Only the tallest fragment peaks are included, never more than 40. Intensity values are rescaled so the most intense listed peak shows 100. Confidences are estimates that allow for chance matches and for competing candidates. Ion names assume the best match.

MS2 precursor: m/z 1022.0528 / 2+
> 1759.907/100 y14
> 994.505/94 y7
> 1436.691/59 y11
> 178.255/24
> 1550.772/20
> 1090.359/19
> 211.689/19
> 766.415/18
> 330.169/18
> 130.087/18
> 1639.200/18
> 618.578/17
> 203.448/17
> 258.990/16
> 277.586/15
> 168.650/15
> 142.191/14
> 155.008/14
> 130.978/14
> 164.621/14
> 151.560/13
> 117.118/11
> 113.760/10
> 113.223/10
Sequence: AVLPLLDAQQPC[Carbamidomethyl]YLLYR[Label:13C(6)15N(4)]
How sure: 0.60
Next best: something unlisted, 0.40

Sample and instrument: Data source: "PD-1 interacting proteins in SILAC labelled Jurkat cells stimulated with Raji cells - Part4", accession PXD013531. Taxon: Homo sapiens. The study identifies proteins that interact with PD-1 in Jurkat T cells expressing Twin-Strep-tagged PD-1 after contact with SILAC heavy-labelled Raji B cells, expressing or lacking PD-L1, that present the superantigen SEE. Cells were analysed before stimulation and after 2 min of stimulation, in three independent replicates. Conditions of this sample: strain: Jurkat T cells with heavy-labelled Raji B cells; material: PD-1-OST affinity-purified complexes from cell lysate; extract: Strep-Tactin affinity purification. The proteins were cleaved with trypsin. Measured on Orbitrap Fusion Lumos. The software merged each recognised isotope cluster into one peak at charge 1.